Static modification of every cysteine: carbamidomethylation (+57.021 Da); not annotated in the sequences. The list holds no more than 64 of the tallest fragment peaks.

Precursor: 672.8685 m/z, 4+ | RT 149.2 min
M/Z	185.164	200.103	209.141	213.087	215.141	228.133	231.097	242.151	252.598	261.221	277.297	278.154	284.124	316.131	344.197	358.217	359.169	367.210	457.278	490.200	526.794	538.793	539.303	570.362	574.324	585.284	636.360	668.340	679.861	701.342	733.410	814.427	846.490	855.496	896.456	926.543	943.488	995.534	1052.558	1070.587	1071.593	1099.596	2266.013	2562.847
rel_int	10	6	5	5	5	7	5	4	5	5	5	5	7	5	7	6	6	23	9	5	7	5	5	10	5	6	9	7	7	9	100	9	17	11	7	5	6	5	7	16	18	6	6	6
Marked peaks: [(539.303, "y(4)"), (636.360, "y(5)"), (733.410, "y(6)"), (367.210, "y(6)(2+)"), (846.490, "y(7)"), (538.793, "y(9)(2+)"), (574.324, "y(10)(2+)"), (668.340, "y(12)(2+)"), (358.217, "b(3)"), (457.278, "b(4)"), (570.362, "b(5)"), (855.496, "b(8)"), (926.543, "b(9)"), (1070.587, "b(11)"), (1052.558, "b(11)-H2O"), (213.087, "TE-H2O internal"), (228.133, "NL internal"), (231.097, "TE internal"), (242.151, "GIA internal"), (344.197, "PFV internal"), (1071.593, "b(11)+i")]
Potential peptides:
* LPFVLLN[Deamidated]GASGIAVGMATEIPPHNLR | 95%
Modified residues: deamidation on N7; Formula: C122H198N32O34S; Theoretical neutral mass: 2687.4469 Da; Intensity explained: 67%; Backbone bonds with an ion: 13 of 25; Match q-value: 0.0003; Protein: DNA topoisomerase 4 subunit A (parC, Q1LKD0); Location: 169-194; Species: Cupriavidus metallidurans; Neutral mass: 2687.445 Da

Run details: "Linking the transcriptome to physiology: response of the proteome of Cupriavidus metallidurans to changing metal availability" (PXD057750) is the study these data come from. Biological source: Cupriavidus metallidurans CH34. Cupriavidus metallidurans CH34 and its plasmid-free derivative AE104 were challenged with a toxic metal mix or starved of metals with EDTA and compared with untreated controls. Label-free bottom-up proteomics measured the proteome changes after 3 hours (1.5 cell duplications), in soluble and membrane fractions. Sample conditions: medium: Tris-buffered mineral salt medium with sodium gluconate. For digestion, trypsin was used. MS instrument: Orbitrap Exploris 480 | fragmentation: HCD.